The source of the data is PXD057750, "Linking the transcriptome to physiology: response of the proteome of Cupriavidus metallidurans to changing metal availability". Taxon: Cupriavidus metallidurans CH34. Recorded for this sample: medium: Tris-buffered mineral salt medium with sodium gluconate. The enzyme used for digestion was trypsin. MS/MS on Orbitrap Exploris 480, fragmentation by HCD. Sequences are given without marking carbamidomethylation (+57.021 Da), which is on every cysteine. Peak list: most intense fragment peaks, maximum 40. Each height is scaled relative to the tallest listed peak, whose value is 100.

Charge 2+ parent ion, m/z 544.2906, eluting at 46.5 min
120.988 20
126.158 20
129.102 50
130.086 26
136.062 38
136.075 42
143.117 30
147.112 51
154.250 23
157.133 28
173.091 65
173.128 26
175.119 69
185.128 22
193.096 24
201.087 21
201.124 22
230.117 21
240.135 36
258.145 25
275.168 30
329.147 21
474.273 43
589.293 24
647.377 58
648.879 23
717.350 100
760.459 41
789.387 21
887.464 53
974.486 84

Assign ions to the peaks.
mz,ion
173.09,int(AE-28)
173.13,a2
175.12,y1
201.09,int(AE)
201.12,b2
240.14,b3-18
258.15,b3
474.27,y4
589.29,y5
717.35,y7
887.46,y9
974.49,y10

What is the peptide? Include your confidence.
ISGLGADAEVR
Confidence: confident

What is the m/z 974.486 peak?
That's y10 at m/z 974.486, in other words the last 10 residues (SGLGADAEVR), charge 1+.

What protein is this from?
ATP synthase subunit alpha (atpA, Q1LHK8), residues 16 to 26.

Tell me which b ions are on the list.
b2 and b3.

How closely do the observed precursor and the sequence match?
That is an error of -0.3 ppm, since the calculated m/z is 544.2907.